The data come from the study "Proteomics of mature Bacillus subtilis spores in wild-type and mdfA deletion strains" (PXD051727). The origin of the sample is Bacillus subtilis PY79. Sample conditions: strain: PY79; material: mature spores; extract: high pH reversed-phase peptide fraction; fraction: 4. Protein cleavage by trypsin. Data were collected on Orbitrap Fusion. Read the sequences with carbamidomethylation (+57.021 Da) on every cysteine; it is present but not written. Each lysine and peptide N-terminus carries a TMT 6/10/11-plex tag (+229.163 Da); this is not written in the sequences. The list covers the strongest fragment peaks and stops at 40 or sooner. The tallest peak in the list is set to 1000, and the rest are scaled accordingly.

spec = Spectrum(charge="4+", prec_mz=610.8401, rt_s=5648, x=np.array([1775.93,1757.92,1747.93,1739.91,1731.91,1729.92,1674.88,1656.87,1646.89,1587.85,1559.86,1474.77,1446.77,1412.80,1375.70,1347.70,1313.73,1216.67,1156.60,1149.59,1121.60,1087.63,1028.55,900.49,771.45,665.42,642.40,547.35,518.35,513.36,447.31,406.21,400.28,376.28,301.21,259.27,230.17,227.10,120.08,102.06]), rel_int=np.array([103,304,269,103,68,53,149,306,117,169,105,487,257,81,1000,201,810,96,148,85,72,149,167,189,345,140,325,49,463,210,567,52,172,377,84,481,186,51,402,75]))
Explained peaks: {"376.28": "y1 +K", "447.31": "y2 +A", "518.35": "y3 +A", "665.42": "y4 +F", "1216.67": "y9", "1313.73": "y10 +P", "1412.80": "y11 +V", "301.21": "b1 +A", "400.28": "b2 +V", "513.36": "b3 +L", "642.40": "b4 +E", "771.45": "b5 +E", "900.49": "b6 +E", "1028.55": "b7 +Q", "1375.70": "b10 +VPE(+21.98)", "1474.77": "b11 +V", "1587.85": "b12 +L", "1674.88": "b13 +S", "1775.93": "b14 +T", "1656.87": "b13-H2O", "1757.92": "b14-H2O", "1347.70": "a10", "1446.77": "a11", "1559.86": "a12", "1646.89": "a13", "1747.93": "a14", "102.06": "imm(E)", "120.08": "imm(F)", "230.17": "intact tag"}
Plausible peptides:
- AVLEEEQVPEVLSTFAAK, carrying a sodium ion in place of a proton (+21.982 Da) at an undetermined site: 90%
Source protein: Glutamate--tRNA ligase (gltX, P22250)
Location: 400-417
Organism: Bacillus subtilis